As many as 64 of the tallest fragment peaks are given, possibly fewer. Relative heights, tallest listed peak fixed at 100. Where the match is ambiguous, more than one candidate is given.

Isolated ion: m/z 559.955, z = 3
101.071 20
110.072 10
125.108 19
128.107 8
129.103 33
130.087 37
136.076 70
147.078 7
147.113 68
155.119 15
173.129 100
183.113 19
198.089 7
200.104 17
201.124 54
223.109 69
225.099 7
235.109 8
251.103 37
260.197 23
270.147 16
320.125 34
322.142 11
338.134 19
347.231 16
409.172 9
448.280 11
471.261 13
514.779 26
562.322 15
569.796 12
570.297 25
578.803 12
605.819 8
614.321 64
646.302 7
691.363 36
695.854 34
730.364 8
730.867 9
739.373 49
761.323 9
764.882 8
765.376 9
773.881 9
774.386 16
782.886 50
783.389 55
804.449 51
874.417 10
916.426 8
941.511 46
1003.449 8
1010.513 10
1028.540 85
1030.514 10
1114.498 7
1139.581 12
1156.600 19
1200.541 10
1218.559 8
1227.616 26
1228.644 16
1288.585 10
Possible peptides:
1. LSSYAQSHLENTSIK [0.99]
PTMs: none; Molecular formula: C72H116N20O26; Explained intensity: 86%; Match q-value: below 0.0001; Source protein: Rotenone-insensitive NADH-ubiquinone oxidoreductase, mitochondrial (NDI1, P32340); Precursor neutral mass: 1676.843 Da; Order not shown by the fragments: none
Peak annotations: 101.07 is immonium Q, 110.07 is immonium H, 129.10 is y1-H2O, 130.09 is y1-NH3, 136.08 is immonium Y, 147.11 is y1, 173.13 is a2, 183.11 is b2-H2O, 200.10 is int(AQ), 201.12 is b2, 223.11 is int(SY-CO), 225.10 is int(SH), 235.11 is int(YA), 251.10 is int(SY), 260.20 is y2, 270.15 is b3-H2O, 320.13 is int(SSY-H2O), 322.14 is int(SYA), 338.13 is int(SSY), 347.23 is y3, 409.17 is int(SSYA), 448.28 is y4, 471.26 is y8++, 514.78 is y9++, 562.32 is y5, 569.80 is y10-H2O++, 570.30 is y10-NH3++, 578.80 is y10++, 614.32 is y11++, 691.36 is y6, 695.85 is y12++, 730.36 is y13-H2O++, 730.87 is y13-H2O++ isotope, 739.37 is y13++, 773.88 is y14-H2O++, 782.89 is y14++, 783.39 is y14++ isotope, 804.45 is y7, 874.42 is b8, 941.51 is y8, 1028.54 is y9, 1139.58 is y10-NH3, 1156.60 is y10

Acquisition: Organism: Saccharomyces cerevisiae. Sample details: material: mitochondria; genotype: wild type; method: Orbitrap Exploris 480, DDA positive mode. Peptides were produced with trypsin as the protease. The spectra were recorded with HCD fragmentation.